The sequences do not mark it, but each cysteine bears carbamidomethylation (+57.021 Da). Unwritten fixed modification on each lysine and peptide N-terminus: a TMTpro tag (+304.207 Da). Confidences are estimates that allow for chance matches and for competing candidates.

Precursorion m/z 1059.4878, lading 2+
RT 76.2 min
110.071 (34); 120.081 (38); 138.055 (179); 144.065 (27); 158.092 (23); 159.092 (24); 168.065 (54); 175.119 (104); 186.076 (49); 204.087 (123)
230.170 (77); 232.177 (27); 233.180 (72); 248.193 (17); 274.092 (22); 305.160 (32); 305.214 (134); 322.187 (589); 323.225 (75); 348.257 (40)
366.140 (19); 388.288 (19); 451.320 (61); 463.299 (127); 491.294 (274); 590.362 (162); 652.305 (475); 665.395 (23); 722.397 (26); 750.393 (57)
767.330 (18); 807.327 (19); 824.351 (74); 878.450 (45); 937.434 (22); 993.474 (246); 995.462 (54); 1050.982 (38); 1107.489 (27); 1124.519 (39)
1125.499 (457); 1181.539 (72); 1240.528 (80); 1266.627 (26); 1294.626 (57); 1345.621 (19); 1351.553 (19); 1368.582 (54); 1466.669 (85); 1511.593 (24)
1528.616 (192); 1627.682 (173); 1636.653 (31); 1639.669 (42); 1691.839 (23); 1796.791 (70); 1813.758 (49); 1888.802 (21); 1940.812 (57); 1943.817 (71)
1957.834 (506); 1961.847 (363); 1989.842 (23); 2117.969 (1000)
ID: WVCQDMGLGDSQDFR, 99%
Mods: only the fixed ones
Formula: C84[13C]7H137N23[15N]2O29S2
Theoretical neutral mass: 2116.9631 Da
Mass error: -1.0 ppm
Intensity explained: 69%
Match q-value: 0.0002
Protein match: Transmembrane protein 132B (Tmem132b, A0A0G2K3D9)
Organism: Rattus norvegicus
Measured neutral mass: 2116.961 Da
Residues whose order the peaks leave open: S11-D13
What each peak is: 120.08: Imm-F; 158.09: y1-NH3; 159.09: Imm-W; 175.12: y1; 305.16: y2-NH3; 305.21: cleaved tag; 322.19: y2; 463.30: a1; 491.29: b1; 590.36: b2; 652.31: y5; 722.40: a3; 750.39: b3; 767.33: y6; 807.33: y7-NH3; 824.35: y7; 878.45: b4; 937.43: y8; 993.47: b5; 1050.98: p-NH3 2+; 1107.49: b6-NH3; 1124.52: b6; 1125.50: y10; 1181.54: b7; 1240.53: y11; 1266.63: a8; 1294.63: b8; 1351.55: y12-NH3; 1368.58: y12; 1466.67: b10; 1511.59: y13-NH3; 1528.62: y13; 1627.68: y14; 1796.79: b13; 2117.97: p

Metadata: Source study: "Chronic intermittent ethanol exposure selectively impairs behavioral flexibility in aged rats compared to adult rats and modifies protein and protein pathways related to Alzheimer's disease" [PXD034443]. Source organism: Rattus norvegicus. Sample conditions: material: hippocampus; time: aged (70 weeks old at start); tmt mix: ethanol gavage and water gavage rats; fraction: 23. Proteins were cut into peptides with trypsin. Measured on Q Exactive HF.